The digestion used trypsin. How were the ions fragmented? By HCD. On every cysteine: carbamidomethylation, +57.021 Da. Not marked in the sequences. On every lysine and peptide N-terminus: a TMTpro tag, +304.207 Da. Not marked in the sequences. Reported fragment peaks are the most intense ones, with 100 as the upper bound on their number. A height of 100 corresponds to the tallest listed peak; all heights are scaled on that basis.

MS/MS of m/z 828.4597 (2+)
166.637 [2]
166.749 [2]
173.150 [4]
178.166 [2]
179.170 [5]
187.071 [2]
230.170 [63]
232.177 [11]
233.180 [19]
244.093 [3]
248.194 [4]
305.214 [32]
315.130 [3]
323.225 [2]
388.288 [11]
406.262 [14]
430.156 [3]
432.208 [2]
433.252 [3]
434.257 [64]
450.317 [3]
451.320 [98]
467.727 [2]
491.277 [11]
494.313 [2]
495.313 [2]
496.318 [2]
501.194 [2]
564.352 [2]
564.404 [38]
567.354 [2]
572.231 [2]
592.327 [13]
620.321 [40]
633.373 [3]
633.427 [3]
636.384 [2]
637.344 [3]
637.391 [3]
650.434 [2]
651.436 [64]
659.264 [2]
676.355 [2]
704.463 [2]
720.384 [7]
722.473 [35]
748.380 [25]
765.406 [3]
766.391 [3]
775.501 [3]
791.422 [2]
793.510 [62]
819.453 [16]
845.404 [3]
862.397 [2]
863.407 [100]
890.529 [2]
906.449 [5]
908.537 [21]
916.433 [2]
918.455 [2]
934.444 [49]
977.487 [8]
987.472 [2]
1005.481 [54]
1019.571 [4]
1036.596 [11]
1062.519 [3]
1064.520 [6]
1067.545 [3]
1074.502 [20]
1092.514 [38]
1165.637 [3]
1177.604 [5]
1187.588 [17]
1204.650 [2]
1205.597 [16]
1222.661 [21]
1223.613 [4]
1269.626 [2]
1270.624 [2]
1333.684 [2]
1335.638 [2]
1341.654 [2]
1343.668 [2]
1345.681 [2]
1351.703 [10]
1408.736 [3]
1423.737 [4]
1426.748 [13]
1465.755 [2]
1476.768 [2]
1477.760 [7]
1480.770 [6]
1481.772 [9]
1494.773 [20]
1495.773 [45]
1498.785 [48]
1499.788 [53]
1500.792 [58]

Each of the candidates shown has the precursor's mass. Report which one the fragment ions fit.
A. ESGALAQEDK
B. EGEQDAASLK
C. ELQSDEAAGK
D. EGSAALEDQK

EGEQDAASLK, candidate B. Match counts for b and y ions: 4 for A, 18 for B, 4 for C and 7 for D.

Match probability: 0.99
Peaks accounted for: {"187.071": "int GE", "244.093": "int QD", "305.214": "tag ion", "315.130": "int GEQ", "406.262": "a1", "430.156": "int GEQD", "434.257": "b1", "451.320": "y1", "491.277": "b2", "564.404": "y2", "592.327": "a3", "620.321": "b3", "633.427": "y3-H2O", "651.436": "y3", "704.463": "y4-H2O", "720.384": "a4", "722.473": "y4", "748.380": "b4", "775.501": "y5-H2O", "793.510": "y5", "819.453": "parent-H2O^2+", "845.404": "b5-H2O", "863.407": "b5", "890.529": "y6-H2O", "906.449": "a6", "908.537": "y6", "916.433": "b6-H2O", "934.444": "b6", "977.487": "a7", "987.472": "b7-H2O", "1005.481": "b7", "1019.571": "y7-NH3", "1036.596": "y7", "1064.520": "a8", "1074.502": "b8-H2O", "1092.514": "b8", "1165.637": "y8", "1177.604": "a9", "1187.588": "b9-H2O", "1204.650": "y9-H2O", "1205.597": "b9", "1222.661": "y9"}